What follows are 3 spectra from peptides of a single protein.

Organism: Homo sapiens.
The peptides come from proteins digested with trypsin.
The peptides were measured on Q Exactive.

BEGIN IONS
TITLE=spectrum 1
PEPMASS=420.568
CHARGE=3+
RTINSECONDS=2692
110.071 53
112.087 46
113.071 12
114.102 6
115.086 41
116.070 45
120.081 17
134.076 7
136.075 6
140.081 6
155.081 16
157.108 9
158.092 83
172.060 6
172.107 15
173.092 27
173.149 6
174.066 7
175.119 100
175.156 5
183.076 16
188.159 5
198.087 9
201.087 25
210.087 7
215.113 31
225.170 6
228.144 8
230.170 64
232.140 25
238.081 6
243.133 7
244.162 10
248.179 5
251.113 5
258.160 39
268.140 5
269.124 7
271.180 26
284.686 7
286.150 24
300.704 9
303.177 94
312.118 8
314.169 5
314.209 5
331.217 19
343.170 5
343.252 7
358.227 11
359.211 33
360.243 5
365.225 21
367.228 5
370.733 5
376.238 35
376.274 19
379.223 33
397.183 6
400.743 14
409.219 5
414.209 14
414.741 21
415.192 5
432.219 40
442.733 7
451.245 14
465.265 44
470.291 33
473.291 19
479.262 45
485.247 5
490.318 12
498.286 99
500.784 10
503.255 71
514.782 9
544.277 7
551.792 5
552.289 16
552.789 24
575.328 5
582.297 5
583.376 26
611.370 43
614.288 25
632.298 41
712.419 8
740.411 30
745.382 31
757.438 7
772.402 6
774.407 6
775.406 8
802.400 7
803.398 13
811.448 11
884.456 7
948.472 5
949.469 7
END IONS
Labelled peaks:
- y1, 175.12
- y2, 232.14
- y3, 303.18
- y4, 432.22
- y5, 503.26
- y6, 632.30
- y7, 745.38
- y8++, 451.25
- b1, 359.21
- b2++, 258.16
- b4, 757.44
- b4++, 379.22
- b5++, 414.74
- b6++, 479.26
- b7++, 514.78
- y1-H2O, 157.11
- y1-NH3, 158.09
- y2-NH3, 215.11
- y3-NH3, 286.15
- y4-H2O, 414.21
- y4-NH3, 415.19
- y5-H2O, 485.25
- y6-H2O, 614.29
- y8-NH3, 884.46
- y8-NH3++, 442.73
- b2-NH3, 498.29
- b3-NH3, 611.37
- b4-NH3, 740.41
- b5-NH3, 811.45
- a1, 331.22
- internal-EA-CO, 173.09
- internal-EA-H2O, 183.08
- internal-EA, 201.09
- internal-LE, 243.13
- internal-LEA, 314.17
- Imm-R-NH3, 112.09
- cleaved tag, 230.17
Possible sequences:
1. (+229.16)-Q(+0.98)RLEAEAGR (very strong)

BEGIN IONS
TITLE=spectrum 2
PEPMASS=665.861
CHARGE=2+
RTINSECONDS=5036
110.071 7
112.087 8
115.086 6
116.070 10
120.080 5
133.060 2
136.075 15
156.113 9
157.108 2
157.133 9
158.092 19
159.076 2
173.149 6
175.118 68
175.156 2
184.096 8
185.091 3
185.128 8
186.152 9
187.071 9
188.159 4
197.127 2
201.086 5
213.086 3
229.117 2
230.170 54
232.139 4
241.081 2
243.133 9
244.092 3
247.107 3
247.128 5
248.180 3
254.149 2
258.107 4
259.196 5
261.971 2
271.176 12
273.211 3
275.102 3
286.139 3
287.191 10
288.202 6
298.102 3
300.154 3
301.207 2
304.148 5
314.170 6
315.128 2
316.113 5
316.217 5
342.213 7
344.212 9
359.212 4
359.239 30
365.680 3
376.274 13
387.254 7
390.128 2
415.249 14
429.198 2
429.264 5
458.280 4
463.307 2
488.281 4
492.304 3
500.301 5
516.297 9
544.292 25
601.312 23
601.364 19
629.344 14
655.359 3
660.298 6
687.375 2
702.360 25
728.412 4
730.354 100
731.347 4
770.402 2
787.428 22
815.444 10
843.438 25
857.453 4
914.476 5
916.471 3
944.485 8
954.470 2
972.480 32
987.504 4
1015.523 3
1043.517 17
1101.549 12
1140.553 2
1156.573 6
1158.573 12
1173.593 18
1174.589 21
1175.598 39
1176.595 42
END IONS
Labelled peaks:
- y1, 175.12
- y2, 288.20
- y3, 359.24
- y4, 488.28
- y5, 601.36
- y7, 787.43
- y8, 916.47
- y9, 987.50
- b1, 287.19
- b2, 344.21
- b3, 415.25
- b4, 544.29
- b5, 601.31
- b6, 730.35
- b7, 843.44
- b8, 972.48
- b9, 1043.52
- y1-H2O, 157.11
- y1-NH3, 158.09
- y2-NH3, 271.18
- y3-NH3, 342.21
- y7-NH3, 770.40
- b8-H2O, 954.47
- a1, 259.20
- a2, 316.22
- a3, 387.25
- a4, 516.30
- a6, 702.36
- a7, 815.44
- a8, 944.49
- a9, 1015.52
- internal-AL-CO, 157.13
- internal-EG-CO, 159.08
- internal-AL, 185.13
- internal-EG, 187.07
- internal-AE, 201.09
- internal-EL, 243.13
- internal-GAE, 258.11
- internal-EGE-H2O, 298.10
- internal-GEL, 300.15
- internal-LQ(+0.98)A, 314.17
- internal-GAEG, 315.13
- internal-EGE, 316.11
- internal-EGEL, 429.20
- Imm-R-NH3, 112.09
- cleaved tag, 230.17
Possible sequences:
1. (+229.16)-GGAEGELQ(+0.98)ALR (very strong)

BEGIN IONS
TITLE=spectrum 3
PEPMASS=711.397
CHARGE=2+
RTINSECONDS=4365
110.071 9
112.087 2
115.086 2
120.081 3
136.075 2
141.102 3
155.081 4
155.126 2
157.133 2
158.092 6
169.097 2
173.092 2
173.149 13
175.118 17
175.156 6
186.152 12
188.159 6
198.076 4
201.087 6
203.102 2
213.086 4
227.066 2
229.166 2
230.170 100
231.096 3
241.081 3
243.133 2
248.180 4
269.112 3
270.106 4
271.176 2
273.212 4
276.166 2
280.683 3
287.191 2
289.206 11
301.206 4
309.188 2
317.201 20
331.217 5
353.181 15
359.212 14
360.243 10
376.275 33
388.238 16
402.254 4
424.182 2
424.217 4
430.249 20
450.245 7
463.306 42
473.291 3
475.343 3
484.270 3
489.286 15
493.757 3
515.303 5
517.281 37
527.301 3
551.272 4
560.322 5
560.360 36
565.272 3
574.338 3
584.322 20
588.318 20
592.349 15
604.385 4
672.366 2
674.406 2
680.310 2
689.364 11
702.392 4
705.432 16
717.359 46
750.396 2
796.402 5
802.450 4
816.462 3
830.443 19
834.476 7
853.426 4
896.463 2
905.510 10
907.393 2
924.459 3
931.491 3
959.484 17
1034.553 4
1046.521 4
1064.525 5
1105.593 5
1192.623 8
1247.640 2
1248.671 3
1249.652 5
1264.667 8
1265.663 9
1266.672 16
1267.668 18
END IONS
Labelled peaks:
- y1, 376.28
- y2, 463.31
- y3, 592.35
- y4, 705.43
- y5, 834.48
- y6, 905.51
- y7, 1034.55
- y8, 1105.59
- b1, 317.20
- b2, 388.24
- b3, 517.28
- b4, 588.32
- b5, 717.36
- b6, 830.44
- b7, 959.48
- b8, 1046.52
- y3-H2O, 574.34
- y5-H2O, 816.46
- a1, 289.21
- a2, 360.24
- a3, 489.29
- a4, 560.32
- a5, 689.36
- a6, 802.45
- a7, 931.49
- parent-H2O++, 702.39
- internal-AE-CO, 173.09
- internal-AE, 201.09
- internal-EL, 243.13
- cleaved tag, 230.17
Possible sequences:
1. (+229.16)-SAEAELQ(+0.98)SK(+229.16) (very strong)

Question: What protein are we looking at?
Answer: Plectin (PLEC, Q15149).